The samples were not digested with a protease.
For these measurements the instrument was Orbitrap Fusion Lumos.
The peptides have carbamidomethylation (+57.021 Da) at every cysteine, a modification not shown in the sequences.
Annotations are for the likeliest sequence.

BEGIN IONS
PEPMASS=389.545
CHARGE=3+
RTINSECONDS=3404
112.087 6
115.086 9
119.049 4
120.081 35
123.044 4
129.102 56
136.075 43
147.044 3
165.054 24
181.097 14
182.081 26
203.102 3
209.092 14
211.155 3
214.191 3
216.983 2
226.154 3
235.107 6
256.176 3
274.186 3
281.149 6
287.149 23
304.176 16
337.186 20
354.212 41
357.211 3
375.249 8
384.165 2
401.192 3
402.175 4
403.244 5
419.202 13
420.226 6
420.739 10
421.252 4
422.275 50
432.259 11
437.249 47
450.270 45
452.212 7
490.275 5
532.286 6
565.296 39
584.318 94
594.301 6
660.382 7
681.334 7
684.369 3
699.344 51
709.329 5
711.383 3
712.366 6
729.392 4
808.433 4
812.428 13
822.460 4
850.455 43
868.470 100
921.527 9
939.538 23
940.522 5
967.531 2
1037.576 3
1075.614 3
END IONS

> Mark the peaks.
* 182.08 = y1+
* 281.15 = y2+
* 437.25 = y3+
* 584.32 = y4+
* 699.34 = y5+
* 812.43 = y6+
* 940.52 = y7+
* 1037.58 = y8+
* 420.23 = y3-NH3+
* 681.33 = y5-H2O+
* 209.09 = b2-H2O+
* 337.19 = b3-H2O+
* 450.27 = b4-H2O+
* 565.30 = b5-H2O+
* 712.37 = b6-H2O+
* 868.47 = b7-H2O+
* 967.53 = b8-H2O+
* 226.15 = PK internal
* 256.18 = RV internal
* 304.18 = FR internal
* 357.21 = KID internal
* 403.24 = FRV internal
* 419.20 = DFR internal
* 532.29 = IDFR internal
* 112.09 = imm. R-NH3
* 120.08 = imm. F
* 136.08 = imm. Y

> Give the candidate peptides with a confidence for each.
  EPKIDFRVY (confidence 99%)

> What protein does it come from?
Zinc finger transcription factor Trps1 (TRPS1, Q9UHF7, Homo sapiens), residues 739 to 747.

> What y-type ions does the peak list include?
y1, y2, y3, y4, y5, y6, y7 and y8.

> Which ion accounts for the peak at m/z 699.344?
The ion at m/z 699.344 is y5+, corresponding to the last 5 residues (DFRVY), charge 1+.